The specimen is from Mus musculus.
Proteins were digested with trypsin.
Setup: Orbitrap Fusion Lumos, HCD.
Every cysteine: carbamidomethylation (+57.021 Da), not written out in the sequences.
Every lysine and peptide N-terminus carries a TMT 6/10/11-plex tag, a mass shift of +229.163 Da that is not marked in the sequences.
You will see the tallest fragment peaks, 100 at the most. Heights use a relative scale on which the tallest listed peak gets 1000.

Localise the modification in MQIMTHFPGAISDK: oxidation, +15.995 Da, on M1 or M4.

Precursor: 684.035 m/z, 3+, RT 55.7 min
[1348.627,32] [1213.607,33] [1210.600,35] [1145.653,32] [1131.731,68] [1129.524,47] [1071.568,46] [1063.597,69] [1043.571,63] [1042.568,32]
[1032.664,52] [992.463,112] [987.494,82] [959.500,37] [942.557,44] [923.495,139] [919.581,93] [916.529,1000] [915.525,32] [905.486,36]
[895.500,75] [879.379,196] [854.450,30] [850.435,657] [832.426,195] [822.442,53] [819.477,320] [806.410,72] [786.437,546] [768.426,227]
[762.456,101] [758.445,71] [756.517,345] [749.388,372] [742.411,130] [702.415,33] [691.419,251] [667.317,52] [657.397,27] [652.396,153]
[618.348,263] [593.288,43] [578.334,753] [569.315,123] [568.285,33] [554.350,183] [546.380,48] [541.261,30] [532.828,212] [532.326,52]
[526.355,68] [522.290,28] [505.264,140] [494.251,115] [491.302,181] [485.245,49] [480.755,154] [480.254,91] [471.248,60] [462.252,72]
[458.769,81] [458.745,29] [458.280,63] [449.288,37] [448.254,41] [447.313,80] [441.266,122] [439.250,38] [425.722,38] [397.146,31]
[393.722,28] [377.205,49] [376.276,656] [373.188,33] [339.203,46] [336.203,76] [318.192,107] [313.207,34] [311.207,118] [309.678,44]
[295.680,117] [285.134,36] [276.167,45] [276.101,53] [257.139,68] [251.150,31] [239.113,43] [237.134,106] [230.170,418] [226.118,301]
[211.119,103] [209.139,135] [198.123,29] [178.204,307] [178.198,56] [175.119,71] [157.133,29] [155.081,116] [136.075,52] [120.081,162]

What is seen for b1 at 377.205, b2 at 505.264 and b3 at 618.348 fits M1 and does not fit M4. The answer is M1, corresponding to M(+15.99)QIMTHFPGAISDK.

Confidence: 99%
Peaks accounted for: 376.276 [y1] | 491.302 [y2] | 578.334 [y3] | 691.419 [y4] | 762.456 [y5] | 819.477 [y6] | 916.529 [y7] | 458.769 [y7^2] | 1063.597 [y8] | 377.205 [b1] | 505.264 [b2] | 618.348 [b3] | 749.388 [b4] | 850.435 [b5] | 987.494 [b6] | 494.251 [b6^2] | 441.266 [b2-64] | 554.350 [b3-64] | 786.437 [b5-64] | 832.426 [b5-18] | 923.495 [b6-64] | 485.245 [b6-18^2] | 1213.607 [b8-18] | 822.442 [a5] | 959.500 [a6] | 155.081 [int PG] | 211.119 [int TH-28] | 226.118 [int PGA] | 239.113 [int TH] | 257.139 [int HF-28] | 285.134 [int HF] | 339.203 [int PGAI] | 373.188 [int QIM] | 541.261 [int PGAISD] | 120.081 [immonium F] | 230.170 [tag ion]